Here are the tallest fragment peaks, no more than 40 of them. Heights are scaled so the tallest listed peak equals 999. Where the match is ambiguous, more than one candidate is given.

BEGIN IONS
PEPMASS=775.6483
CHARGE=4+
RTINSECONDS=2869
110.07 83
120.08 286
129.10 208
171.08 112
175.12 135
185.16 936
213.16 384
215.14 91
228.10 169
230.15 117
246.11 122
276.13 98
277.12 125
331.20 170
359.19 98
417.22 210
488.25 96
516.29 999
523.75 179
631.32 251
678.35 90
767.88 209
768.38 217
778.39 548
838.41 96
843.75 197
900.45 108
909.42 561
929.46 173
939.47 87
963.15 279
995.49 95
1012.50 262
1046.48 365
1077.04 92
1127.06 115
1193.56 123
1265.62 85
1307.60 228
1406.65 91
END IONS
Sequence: VLTSGIFETKFQVDKVNFHMFDVGGQR, very strong, 99%
Molecular formula: C141H215N37O40S
Theoretical neutral mass: 3098.5648 Da
Precursor error: -0.2 ppm
Explained intensity: 87%
Protein: Guanine nucleotide-binding protein G(s) subunit alpha isoforms short (GNAS, P63092)
Position in protein: 202-228
Observed mass: 3098.564 Da
Order not shown by the fragments: V1-L2, G5-I6, F7-E8, T9-K10, F11-D14, G24-Q26
Fragment matches: 516.29 = y5; 185.16 = a2; 909.42 = y8; 778.39 = y7; 213.16 = b2; 1046.48 = y9; 120.08 = immonium F; 963.15 = y25+++; 1012.50 = y17++; 631.32 = y6; 1307.60 = y11; 768.38 = y13++ 13C; 417.22 = y4; 767.88 = y13++; 843.75 = y21+++; 523.75 = y9++; 929.46 = y24+++; 228.10 = internal TSG-H2O; 175.12 = y1; 277.12 = internal FE; 1193.56 = y10; 246.11 = internal TSG; 230.15 = internal TK; 1127.06 = y19++; 900.45 = y23+++; 359.19 = internal ETK; 276.13 = internal FQ; 215.14 = internal LT; 1406.65 = y12; 110.07 = immonium H

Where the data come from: Sample species: Homo sapiens. The peptides come from proteins digested with trypsin. Precursors were fragmented using HCD.